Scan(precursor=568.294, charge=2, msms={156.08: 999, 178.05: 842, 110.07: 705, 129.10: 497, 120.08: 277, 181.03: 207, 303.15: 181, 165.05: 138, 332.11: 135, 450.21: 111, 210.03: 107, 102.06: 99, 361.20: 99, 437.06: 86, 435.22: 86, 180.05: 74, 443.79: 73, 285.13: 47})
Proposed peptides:
1) KTDDIIFFH	0.80
Peak identities:
110.07: imm H
120.08: imm F
156.08: y1
285.13: y2-H2O
303.15: y2
332.11: internal TDD
450.21: y3

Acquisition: Source organism: Rattus norvegicus. Protease: trypsin.